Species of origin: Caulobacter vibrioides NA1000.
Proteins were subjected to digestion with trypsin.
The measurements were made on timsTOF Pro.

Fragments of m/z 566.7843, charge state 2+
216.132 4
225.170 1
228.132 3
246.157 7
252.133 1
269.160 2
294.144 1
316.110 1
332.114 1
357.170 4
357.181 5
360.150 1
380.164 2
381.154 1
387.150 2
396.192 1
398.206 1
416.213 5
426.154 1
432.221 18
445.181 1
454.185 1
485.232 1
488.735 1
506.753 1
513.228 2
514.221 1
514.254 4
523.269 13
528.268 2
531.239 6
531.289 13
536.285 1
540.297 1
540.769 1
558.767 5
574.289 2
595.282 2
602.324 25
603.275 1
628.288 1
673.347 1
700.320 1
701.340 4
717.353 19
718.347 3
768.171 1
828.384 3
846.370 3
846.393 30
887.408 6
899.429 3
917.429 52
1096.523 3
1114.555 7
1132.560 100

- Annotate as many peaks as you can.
  y2+ +AR 246.157, y4+ +GE 432.221, y5+ +V 531.289, y6+ +A 602.324, y7+ +D 717.353, y8+ +E 846.393, y9+ +A 917.429, y10++ +K 523.269, b2+ +SK 216.132, b4+ +AE 416.213, b5+ +D 531.239, b7+ +AV 701.340, b9+ +GE 887.408, y5-NH3+ 514.254, y7-NH3+ 700.320, y8-H2O+ 828.384, y9-H2O+ 899.429, b3-H2O+ 269.160, b4-H2O+ 398.206, b5-H2O+ 513.228, b5-NH3+ 514.221, a7+ 673.347, precursor+ 1132.560, int. AVG 228.132, int. AEDA 387.150

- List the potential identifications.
  SKAEDAVGEAR
ID confidence: 99%

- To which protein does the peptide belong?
  Methyl-accepting chemotaxis protein (CCNA_02940, A0A0H3CDH7), residues 181 to 191.